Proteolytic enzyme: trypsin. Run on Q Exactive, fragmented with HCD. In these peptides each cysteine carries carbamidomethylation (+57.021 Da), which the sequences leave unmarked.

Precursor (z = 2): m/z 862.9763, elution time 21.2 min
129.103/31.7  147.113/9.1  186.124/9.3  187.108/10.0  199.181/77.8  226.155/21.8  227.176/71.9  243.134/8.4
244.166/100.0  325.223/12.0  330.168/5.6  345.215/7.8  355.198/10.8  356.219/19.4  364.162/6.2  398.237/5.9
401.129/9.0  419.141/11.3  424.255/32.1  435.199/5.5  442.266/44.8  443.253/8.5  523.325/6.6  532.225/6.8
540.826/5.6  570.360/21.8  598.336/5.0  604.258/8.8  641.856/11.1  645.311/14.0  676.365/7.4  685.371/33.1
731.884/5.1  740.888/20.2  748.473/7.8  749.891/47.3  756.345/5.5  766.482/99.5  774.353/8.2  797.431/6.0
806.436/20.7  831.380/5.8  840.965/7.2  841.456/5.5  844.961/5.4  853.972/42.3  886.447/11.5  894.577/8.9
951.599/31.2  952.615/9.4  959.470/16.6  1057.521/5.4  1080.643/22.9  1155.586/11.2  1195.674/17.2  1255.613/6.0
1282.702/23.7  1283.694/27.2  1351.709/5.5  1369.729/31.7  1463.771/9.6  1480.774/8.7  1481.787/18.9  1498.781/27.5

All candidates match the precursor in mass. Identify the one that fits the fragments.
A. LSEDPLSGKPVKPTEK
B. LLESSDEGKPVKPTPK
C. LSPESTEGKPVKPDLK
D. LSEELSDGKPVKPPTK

Candidate B. b and y ion matches: 3 for A, 29 for B, 2 for C and 14 for D.

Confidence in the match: 99%
Peak labels:
- y(1)-H2O, 129.103
- y(1), 147.113
- internal-GK, 186.124
- a(2), 199.181
- y(2)-H2O, 226.155
- b(2), 227.176
- internal-LE, 243.134
- y(2), 244.166
- internal-KPV, 325.223
- internal-LES, 330.168
- y(3), 345.215
- b(3), 356.219
- internal-ESSD, 419.141
- y(4)-H2O, 424.255
- y(4), 442.266
- b(4), 443.253
- internal-PVKPT, 523.325
- y(10) 2+, 540.826
- y(5), 570.360
- y(11) 2+, 598.336
- y(12) 2+, 641.856
- b(6), 645.311
- y(13)-H2O 2+, 676.365
- y(13) 2+, 685.371
- y(14)-H2O 2+, 740.888
- y(7)-H2O, 748.473
- y(14) 2+, 749.891
- b(7)-H2O, 756.345
- y(7), 766.482
- b(7), 774.353
- y(15)-H2O 2+, 797.431
- y(15) 2+, 806.436
- b(8), 831.380
- parent-H2O 2+, 853.972
- y(8), 894.577
- y(9), 951.599
- b(9), 959.470
- y(10), 1080.643
- b(11), 1155.586
- y(11), 1195.674
- y(12), 1282.702
- b(12), 1283.694
- y(13), 1369.729
- b(14)-H2O, 1463.771
- y(14)-H2O, 1480.774
- b(14), 1481.787
- y(14), 1498.781